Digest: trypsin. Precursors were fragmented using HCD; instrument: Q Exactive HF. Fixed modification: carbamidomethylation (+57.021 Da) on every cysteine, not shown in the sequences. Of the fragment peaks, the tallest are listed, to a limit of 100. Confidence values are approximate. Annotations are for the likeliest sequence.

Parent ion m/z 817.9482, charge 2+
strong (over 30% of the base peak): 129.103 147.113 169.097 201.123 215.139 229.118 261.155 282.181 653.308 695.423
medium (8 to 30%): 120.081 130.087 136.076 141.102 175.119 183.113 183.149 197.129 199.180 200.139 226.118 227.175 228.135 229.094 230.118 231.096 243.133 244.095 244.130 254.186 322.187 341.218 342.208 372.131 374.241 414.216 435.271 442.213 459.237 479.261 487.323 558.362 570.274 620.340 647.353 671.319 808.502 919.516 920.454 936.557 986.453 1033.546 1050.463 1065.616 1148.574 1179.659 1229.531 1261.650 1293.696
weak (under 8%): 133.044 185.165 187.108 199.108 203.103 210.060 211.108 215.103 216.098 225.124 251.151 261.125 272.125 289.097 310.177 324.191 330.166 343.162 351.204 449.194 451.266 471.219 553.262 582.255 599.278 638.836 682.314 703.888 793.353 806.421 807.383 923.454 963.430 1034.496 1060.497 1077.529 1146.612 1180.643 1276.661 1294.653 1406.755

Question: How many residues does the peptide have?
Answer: It has 14 residues.

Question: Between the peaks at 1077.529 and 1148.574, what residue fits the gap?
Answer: Delta = 71.045; match: alanine (A) (residue mass 71.037).

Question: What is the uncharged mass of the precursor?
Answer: It is 1633.882 Da, since (m/z − 1.00728) × 2 gives that value.

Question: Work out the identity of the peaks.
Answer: 147.113 = y1 | 261.155 = y2 | 374.241 = y3 | 487.323 = y4 | 558.362 = y5 | 695.423 = y6 | 808.502 = y7 | 936.557 = y8 | 1065.616 = y9 | 1179.659 = y10 | 1293.696 = y11 | 647.353 = y11++ | 1406.755 = y12 | 703.888 = y12++ | 229.118 = b2 | 342.208 = b3 | 1077.529 = b9 | 1148.574 = b10 | 1261.650 = b11 | 129.103 = y1-H2O | 130.087 = y1-NH3 | 244.130 = y2-NH3 | 1276.661 = y11-NH3 | 638.836 = y11-NH3++ | 211.108 = b2-H2O | 324.191 = b3-H2O | 553.262 = b5-NH3 | 682.314 = b6-NH3 | 923.454 = b8-NH3 | 1060.497 = b9-NH3 | 201.123 = a2 | 322.187 = int. IHA | 341.218 = int. LLN | 435.271 = int. IHAL | 471.219 = int. ELNN

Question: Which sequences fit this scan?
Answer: VELNNEQIHALLNK
P(correct): 0.99
Next best: n/a